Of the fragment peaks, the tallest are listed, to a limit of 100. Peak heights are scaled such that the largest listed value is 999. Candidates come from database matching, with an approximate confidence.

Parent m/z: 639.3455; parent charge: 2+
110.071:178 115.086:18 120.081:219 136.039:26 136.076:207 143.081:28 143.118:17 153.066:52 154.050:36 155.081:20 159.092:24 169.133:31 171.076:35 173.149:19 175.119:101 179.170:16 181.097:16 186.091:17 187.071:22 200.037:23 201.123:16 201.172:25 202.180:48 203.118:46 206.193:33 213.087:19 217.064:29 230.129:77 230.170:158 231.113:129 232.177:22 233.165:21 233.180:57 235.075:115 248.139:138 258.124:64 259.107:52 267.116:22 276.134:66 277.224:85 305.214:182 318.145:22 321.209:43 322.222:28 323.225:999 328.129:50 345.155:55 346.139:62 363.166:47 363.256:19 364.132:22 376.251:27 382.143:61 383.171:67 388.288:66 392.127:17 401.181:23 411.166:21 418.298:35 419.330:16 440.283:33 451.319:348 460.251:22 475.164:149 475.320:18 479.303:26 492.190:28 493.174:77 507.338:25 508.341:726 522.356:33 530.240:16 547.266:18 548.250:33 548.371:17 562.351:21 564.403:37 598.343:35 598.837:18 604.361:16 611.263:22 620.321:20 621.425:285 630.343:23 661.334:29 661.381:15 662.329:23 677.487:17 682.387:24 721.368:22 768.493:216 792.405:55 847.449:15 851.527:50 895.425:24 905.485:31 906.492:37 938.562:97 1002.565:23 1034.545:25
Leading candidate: QFSM(ox)FLGK(tmtpro) (99%)
PTMs: oxidation on M4 and a TMTpro tag on K8
Error: -3.6 ppm
Intensity explained: 41%
Cleavages seen: 6 of 7
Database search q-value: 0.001
Taxon: Homo sapiens
Stretches of unproven order: Q1-F2
Explained peaks: 120.081 [Imm-F]; 248.139 [a2]; 258.124 [b2-18]; 259.107 [b2-17]; 276.134 [b2]; 305.214 [cleaved tag]; 345.155 [b3-18]; 346.139 [b3-17]; 363.166 [b3]; 364.132 [int(FSM(ox)-18)]; 382.143 [int(FSM(ox))]; 451.319 [y1]; 492.190 [b4-18]; 493.174 [b4-17]; 508.341 [y2]; 621.425 [y3]; 630.343 [p-18^2]; 768.493 [y4]; 851.527 [y5-64]; 938.562 [y6-64]; 1002.565 [y6]

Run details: The sample comes from Homo sapiens. Digestion: trypsin. Setup: Orbitrap Exploris 480, HCD.